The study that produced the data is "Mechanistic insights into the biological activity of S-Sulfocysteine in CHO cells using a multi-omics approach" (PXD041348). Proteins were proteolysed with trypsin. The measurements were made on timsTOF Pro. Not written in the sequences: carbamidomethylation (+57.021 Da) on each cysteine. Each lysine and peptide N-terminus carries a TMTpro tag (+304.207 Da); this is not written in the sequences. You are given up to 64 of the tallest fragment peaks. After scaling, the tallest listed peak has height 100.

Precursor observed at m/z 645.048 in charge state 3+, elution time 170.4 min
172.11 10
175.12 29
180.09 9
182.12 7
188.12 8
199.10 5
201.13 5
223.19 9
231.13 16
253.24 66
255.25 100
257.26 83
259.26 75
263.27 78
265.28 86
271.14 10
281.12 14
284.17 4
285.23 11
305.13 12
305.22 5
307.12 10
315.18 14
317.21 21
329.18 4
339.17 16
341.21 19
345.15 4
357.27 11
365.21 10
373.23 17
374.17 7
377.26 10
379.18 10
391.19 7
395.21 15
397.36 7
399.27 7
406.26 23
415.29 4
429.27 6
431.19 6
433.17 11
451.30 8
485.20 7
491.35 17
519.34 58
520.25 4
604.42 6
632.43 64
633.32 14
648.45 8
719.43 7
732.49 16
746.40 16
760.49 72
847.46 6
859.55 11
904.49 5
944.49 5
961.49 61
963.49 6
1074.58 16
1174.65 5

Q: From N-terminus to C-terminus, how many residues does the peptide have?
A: 15 residues.

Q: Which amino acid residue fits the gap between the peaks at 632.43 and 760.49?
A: The match is glutamine (Q): gap 128.06, residue mass 128.06.

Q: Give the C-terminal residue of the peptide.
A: R, that is, arginine.

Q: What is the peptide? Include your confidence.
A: TLLQVLGGTLLESER
Match probability: 0.99

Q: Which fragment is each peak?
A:
175.12 y_1
305.22 intact tag
329.18 int. LGGT
374.17 y_3-NH3
391.19 y_3
406.26 b_1
491.35 a_2
519.34 b_2
632.43 b_3
633.32 y_5
732.49 a_4
746.40 y_6
760.49 b_4
847.46 y_7
859.55 b_5
904.49 y_8
961.49 y_9
1074.58 y_10

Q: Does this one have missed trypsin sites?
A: None.

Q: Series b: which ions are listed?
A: b1, b2, b3, b4 and b5.

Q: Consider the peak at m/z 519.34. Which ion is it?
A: At m/z 519.34 the ion is b_2, which denotes the first 2 residues (TL), charge 1+.

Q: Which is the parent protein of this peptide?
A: NOP9 nucleolar protein (Nop9, A0A8C2MLV3), residues 215 to 229 (other genes whose proteins hold it: 1).